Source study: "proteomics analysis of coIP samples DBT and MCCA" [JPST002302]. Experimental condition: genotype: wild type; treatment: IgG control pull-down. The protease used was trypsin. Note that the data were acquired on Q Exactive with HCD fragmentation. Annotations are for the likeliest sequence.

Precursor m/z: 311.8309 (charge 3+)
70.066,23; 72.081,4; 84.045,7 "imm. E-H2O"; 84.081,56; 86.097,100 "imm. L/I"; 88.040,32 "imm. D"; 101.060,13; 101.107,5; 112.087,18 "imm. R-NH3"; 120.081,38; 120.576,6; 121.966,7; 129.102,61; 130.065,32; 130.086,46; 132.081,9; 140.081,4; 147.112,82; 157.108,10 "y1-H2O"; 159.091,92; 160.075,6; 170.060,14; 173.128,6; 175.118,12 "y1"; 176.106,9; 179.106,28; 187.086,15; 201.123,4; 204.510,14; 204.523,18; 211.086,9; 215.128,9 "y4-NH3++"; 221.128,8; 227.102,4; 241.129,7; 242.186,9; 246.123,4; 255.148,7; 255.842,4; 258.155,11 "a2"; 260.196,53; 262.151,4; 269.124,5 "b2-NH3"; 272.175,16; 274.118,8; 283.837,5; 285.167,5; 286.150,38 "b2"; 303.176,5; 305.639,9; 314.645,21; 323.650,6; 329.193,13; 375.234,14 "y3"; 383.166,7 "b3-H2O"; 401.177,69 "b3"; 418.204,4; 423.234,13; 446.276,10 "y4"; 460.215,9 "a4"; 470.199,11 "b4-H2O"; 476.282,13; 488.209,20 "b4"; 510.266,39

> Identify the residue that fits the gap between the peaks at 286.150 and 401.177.
The residue matching the gap of 115.027 is aspartate (D), residue mass 115.027.

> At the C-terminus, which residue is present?
R, that is, arginine.

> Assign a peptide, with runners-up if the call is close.
REDSASLR
Match confidence: confident

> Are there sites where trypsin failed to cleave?
Missed cleavages: 1; C-terminal to R1.

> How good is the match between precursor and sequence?
The computed m/z is 311.8298; the error is therefore +3.5 ppm.